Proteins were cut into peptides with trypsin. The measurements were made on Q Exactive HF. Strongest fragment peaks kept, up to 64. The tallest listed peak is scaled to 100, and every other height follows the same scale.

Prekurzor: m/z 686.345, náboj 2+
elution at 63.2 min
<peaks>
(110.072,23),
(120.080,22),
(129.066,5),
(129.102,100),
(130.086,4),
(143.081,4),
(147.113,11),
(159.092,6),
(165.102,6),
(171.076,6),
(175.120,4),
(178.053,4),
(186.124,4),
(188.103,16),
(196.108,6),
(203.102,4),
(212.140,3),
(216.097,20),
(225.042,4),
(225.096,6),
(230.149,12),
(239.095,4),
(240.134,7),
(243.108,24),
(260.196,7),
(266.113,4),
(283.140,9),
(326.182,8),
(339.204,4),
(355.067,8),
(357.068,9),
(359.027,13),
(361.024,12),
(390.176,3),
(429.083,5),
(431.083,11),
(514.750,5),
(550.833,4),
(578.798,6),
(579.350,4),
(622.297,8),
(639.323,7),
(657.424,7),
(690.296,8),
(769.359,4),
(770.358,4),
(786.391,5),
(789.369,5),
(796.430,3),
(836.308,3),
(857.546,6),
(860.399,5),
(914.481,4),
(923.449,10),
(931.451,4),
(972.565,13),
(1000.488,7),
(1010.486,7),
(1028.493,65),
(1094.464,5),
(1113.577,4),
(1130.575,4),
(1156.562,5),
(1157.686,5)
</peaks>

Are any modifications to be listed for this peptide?
Modifications to report: none.

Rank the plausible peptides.
- NTKPAAVNWFHS (0.99)

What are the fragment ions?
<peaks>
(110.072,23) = H immonium,
(120.080,22) = F immonium,
(129.066,5) = unknown,
(129.102,100) = unknown,
(130.086,4) = unknown,
(143.081,4) = unknown,
(147.113,11) = unknown,
(159.092,6) = W immonium,
(165.102,6) = unknown,
(171.076,6) = unknown,
(175.120,4) = unknown,
(178.053,4) = unknown,
(186.124,4) = unknown,
(188.103,16) = a2,
(196.108,6) = unknown,
(203.102,4) = unknown,
(212.140,3) = unknown,
(216.097,20) = b2,
(225.042,4) = unknown,
(225.096,6) = y2-18,
(230.149,12) = unknown,
(239.095,4) = unknown,
(240.134,7) = internal-PAA,
(243.108,24) = y2,
(260.196,7) = unknown,
(266.113,4) = unknown,
(283.140,9) = unknown,
(326.182,8) = b3-18,
(339.204,4) = internal-PAAV,
(355.067,8) = unknown,
(357.068,9) = unknown,
(359.027,13) = unknown,
(361.024,12) = unknown,
(390.176,3) = y3,
(429.083,5) = unknown,
(431.083,11) = unknown,
(514.750,5) = y9^2,
(550.833,4) = unknown,
(578.798,6) = y10^2,
(579.350,4) = unknown,
(622.297,8) = unknown,
(639.323,7) = internal-PAAVNW,
(657.424,7) = unknown,
(690.296,8) = y5,
(769.359,4) = unknown,
(770.358,4) = unknown,
(786.391,5) = unknown,
(789.369,5) = y6,
(796.430,3) = b8,
(836.308,3) = unknown,
(857.546,6) = unknown,
(860.399,5) = y7,
(914.481,4) = unknown,
(923.449,10) = unknown,
(931.451,4) = unknown,
(972.565,13) = unknown,
(1000.488,7) = unknown,
(1010.486,7) = y9-18,
(1028.493,65) = y9,
(1094.464,5) = unknown,
(1113.577,4) = unknown,
(1130.575,4) = unknown,
(1156.562,5) = unknown,
(1157.686,5) = unknown
</peaks>
Probable co-eluting peptide: TNGKDSIGINIIK (2+), giving y1 147.113, y2 260.196, y6 657.424, y8 857.546, y9 972.565, y11 1157.686